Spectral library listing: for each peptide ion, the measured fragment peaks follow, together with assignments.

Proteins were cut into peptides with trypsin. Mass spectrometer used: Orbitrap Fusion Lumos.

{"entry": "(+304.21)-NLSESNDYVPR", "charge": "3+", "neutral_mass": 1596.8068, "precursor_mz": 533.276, "peaks": {"225.042": 12,"226.817": 33,"230.170": 25,"239.094": 15,"255.145": [21, "y2-NH3"],"272.171": [32, "y2"],"301.527": 13,"305.214": [28, "cleaved tag"],"310.860": 16,"371.239": [12, "y3"],"376.287": 16,"388.286": 13,"404.282": 34,"419.258": [49, "b1"],"451.320": 38,"465.786": 84,"475.320": 14,"546.357": 18,"547.318": 31,"598.403": 31,"601.362": [12, "b3-H2O"],"617.391": 15,"619.371": [14, "b3"],"649.329": [13, "y5"],"716.463": 19,"719.476": 55,"720.475": 96,"720.977": 100,"748.416": [13, "b4"],"850.406": [14, "y7"],"904.434": 24,"908.443": 15,"911.454": 13,"1276.806": 33,"1278.796": 15,"1280.805": 40,"1282.830": 35,"1284.828": 23,"1288.837": 30,"1290.835": 26}}
Reliability: confident